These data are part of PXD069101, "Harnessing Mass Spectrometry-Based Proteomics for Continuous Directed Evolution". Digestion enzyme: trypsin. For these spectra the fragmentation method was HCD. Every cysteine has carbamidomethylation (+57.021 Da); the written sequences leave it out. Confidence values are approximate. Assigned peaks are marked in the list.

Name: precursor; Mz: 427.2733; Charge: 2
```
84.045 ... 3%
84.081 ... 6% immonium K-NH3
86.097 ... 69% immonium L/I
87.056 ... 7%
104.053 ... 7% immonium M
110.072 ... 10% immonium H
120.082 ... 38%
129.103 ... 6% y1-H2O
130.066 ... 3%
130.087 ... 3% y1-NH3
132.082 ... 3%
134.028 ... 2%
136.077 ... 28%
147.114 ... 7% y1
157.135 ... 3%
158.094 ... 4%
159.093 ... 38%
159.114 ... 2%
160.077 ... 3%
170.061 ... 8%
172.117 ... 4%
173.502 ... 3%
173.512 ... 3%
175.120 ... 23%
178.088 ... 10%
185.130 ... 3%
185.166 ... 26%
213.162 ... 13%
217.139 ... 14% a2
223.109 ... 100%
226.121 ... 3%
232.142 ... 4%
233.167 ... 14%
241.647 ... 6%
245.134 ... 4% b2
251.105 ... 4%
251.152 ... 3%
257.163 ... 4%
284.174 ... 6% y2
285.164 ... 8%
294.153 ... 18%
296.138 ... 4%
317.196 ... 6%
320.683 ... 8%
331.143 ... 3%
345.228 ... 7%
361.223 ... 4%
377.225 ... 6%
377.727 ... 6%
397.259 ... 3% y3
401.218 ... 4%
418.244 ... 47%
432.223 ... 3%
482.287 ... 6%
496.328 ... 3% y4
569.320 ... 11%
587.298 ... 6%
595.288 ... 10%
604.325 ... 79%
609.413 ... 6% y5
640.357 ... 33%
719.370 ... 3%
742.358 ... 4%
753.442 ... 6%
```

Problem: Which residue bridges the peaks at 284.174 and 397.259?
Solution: Delta = 113.085; match: leucine or isoleucine (L/I) (residue mass 113.084).

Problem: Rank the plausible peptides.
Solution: MLIVLHK [0.98]

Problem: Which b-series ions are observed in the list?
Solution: b2.